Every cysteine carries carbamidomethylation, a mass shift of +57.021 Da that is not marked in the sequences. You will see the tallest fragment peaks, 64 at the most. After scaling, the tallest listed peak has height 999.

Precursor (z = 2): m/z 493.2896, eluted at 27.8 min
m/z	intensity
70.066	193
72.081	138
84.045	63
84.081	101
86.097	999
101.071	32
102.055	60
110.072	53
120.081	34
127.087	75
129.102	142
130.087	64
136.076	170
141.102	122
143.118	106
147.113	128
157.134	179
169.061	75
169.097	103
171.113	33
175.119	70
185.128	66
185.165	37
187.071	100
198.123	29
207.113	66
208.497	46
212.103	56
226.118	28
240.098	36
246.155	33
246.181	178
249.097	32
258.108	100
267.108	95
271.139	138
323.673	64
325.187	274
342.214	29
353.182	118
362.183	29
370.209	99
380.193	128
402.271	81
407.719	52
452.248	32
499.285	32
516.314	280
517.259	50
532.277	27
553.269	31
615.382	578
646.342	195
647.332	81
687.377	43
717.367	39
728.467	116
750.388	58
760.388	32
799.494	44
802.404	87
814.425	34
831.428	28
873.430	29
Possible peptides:
#1 EGAIVNGVVK (very strong, 99%)
Modifications: none
Calculated monoisotopic mass: 984.5604 Da
Intensity explained: 59%
Bonds covered: 7 of 9
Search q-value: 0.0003
Neutral mass: 984.565 Da
Order not shown by the fragments: E1-G2, G7-V8
Peak annotations: imm L/I (86.097) | y6 (615.382) | y5 (516.314) | internal AI-CO (157.134) | y2 (246.181) | y1-H2O (129.102) | internal VNG (271.139) | imm V (72.081) | y1 (147.113) | b4-H2O (353.182) | y7 (728.467) | imm K-NH3 (84.081) | b3 (258.108) | b2 (187.071) | internal VNGV (370.209) | y4 (402.271) | b2-H2O (169.061) | internal AI (185.128) | y1-NH3 (130.087) | imm E-H2O (84.045) | a1 (102.055) | b3-H2O (240.098) | b5-H2O (452.248) | y5-NH3 (499.285)

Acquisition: Organism(s): Burkholderia sp. H5.7(2011). Two Burkholderia strains isolated from uranium-contaminated soil were grown in microcosms with or without uranyl nitrate to study how they cope with uranium stress. Cell proteomes from treated and untreated cultures at day 1, the time of maximum uranium depletion, were compared by label-free shotgun proteomics alongside genome sequencing. The sample: strain: SRS-46; genome: SAMN08567954; material: cells; treatment: uranyl nitrate; dose: 1000 µM uranium; time: 1 day; medium: 4 M medium with 0.04% yeast extract. Protein digestion was performed with trypsin. Note that the instrument was Q Exactive.